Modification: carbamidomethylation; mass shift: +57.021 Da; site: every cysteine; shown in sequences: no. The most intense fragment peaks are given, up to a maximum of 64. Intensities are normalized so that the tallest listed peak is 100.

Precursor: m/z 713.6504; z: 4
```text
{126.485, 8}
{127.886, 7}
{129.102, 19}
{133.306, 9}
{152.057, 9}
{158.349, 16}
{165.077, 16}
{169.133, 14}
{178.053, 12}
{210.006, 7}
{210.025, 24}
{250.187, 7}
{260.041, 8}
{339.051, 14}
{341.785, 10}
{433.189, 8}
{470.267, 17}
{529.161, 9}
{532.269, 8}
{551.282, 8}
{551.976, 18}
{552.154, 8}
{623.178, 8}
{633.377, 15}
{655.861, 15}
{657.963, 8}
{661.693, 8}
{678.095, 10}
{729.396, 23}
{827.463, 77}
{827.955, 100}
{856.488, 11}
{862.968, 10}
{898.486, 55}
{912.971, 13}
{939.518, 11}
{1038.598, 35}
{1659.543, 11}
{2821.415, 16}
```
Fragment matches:
129.102,y1-H2O
470.267,b11-H2O++
551.976,y16+++
655.861,y13++
729.396,y14++
827.463,y16++
856.488,b10
862.968,y17++
898.486,y18++
939.518,b11-H2O
1038.598,b12-H2O
Sequences that fit:
1. KATLATGAAATVAAPVFSLANSGGPRPQVK (confidence 60%)

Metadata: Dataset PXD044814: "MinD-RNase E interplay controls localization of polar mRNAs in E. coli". Derived from Escherichia coli. The enzyme used for digestion was trypsin. Acquired on Q Exactive Plus. Peaks come from MaxQuant's processed lists, in which most multiply charged fragments are given as 1+.